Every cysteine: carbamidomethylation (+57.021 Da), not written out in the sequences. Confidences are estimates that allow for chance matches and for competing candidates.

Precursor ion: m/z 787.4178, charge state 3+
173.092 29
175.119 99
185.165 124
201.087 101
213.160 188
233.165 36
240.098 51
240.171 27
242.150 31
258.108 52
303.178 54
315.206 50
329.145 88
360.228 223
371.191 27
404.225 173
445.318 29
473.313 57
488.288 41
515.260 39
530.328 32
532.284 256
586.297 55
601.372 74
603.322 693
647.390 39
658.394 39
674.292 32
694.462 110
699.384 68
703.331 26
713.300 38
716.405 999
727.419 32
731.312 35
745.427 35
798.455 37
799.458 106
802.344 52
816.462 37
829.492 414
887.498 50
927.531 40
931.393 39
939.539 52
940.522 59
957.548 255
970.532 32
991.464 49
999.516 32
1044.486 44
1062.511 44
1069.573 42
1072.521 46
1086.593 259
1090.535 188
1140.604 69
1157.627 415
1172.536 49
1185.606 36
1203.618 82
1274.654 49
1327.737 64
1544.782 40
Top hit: IVFLGAGSAGCGIAEQIIAQTQR
Probability: 0.99
Chemical formula: C102H170N30O32S
Theoretical neutral mass: 2359.2318 Da
Precursor error: -0.1 ppm
Share of listed intensity explained: 85%
Bond coverage: 19 of 22
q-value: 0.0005
Observed mass: 2359.232 Da
Order not fixed by the main ion series: I1-V2, G5-A6, G10-C11
Assignments:
AE-CO internal 173.09
y1 175.12
a2 185.17
AE internal 201.09
b2 213.16
EQ-H2O internal 240.10
QI internal 242.15
EQ internal 258.11
y2 303.18
AEQ internal 329.15
b3 360.23
EQI internal 371.19
y3 404.23
a4 445.32
b4 473.31
y4-NH3 515.26
y4 532.28
y5-NH3 586.30
b6 601.37
y5 603.32
b7 658.39
y6-NH3 699.38
y6 716.41
b8-H2O 727.42
b8 745.43
b9-H2O 798.46
b9 816.46
y7 829.49
y8-H2O 939.54
y8-NH3 940.52
y8 957.55
y9-NH3 1069.57
b12-H2O 1072.52
y9 1086.59
b12 1090.54
y10-NH3 1140.60
y10 1157.63
b13-H2O 1185.61
b13 1203.62
b14 1274.65
y12 1327.74
y14 1544.78

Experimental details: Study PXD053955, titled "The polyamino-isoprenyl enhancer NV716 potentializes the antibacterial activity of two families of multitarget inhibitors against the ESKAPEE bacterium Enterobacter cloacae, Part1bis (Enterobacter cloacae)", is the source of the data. Material from Enterobacter cloacae was analysed. Recorded for this sample: strain: ATCC 23355; material: cell lysate; extract: streptavidin enrichment of click-labelled proteins. The proteins had been digested by trypsin. Data acquired on Q Exactive Plus. Fragments with a clear isotope pattern were recalculated as singly charged ions.